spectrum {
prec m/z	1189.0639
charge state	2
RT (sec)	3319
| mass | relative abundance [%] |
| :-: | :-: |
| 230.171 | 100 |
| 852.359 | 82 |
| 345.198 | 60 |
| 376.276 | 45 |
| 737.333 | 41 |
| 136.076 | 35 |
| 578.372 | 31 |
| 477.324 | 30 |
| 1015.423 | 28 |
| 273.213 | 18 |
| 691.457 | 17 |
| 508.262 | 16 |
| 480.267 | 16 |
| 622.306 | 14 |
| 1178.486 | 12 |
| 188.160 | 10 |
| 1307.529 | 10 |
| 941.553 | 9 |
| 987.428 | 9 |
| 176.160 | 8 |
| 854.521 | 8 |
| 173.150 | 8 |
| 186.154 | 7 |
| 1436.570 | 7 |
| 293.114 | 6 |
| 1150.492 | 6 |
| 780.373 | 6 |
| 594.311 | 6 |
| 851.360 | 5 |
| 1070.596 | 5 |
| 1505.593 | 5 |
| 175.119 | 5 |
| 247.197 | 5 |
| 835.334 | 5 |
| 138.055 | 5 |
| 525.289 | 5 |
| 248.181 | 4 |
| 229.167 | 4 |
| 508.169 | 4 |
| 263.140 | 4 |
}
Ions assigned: 376.276 is y1+ +K[TMT6plex] | 477.324 is y2+ +T | 578.372 is y3+ +T | 691.457 is y4+ +L | 854.521 is y5+ +Y | 941.553 is y6+ +S | 1070.596 is y7+ +E | 345.198 is b1+ +[TMT6plex]-D | 508.262 is b2+ +Y | 622.306 is b3+ +N | 737.333 is b4+ +D | 852.359 is b5+ +D | 1015.423 is b6+ +Y | 1178.486 is b7+ +Y | 1307.529 is b8+ +E | 1436.570 is b9+ +E | 835.334 is b5-NH3+ | 1505.593 is b10-H2O+ | 480.267 is a2+ | 594.311 is a3+ | 987.428 is a6+ | 1150.492 is a7+ | 293.114 is int(YE) | 508.169 is int(YNDD) | 136.076 is immonium Y | 230.171 is intact tag
Best candidate: [TMT6plex]-DYNDDYYEESYLTTK[TMT6plex]
Estimated confidence: almost certain, 99%
Runners-up: none in contention
Modified residues: a TMT 6/10/11-plex tag on the N-terminus and a TMT 6/10/11-plex tag on K15
Formula: C101[13C]8H155N19[15N]2O38
Theoretical neutral mass: 2376.1051 Da
Error: +3.4 ppm
Explained intensity: 87%
Bonds covered: 14 of 14
Protein match: Emerin (Emd, O08579)
Neutral mass: 2376.113 Da

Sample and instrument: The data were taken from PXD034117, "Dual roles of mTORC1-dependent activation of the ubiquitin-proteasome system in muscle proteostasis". The biological source of the sample is Mus musculus. Sample details: material: skeletal muscle. The enzyme used for digestion was trypsin. Instrument of acquisition: Q Exactive HF.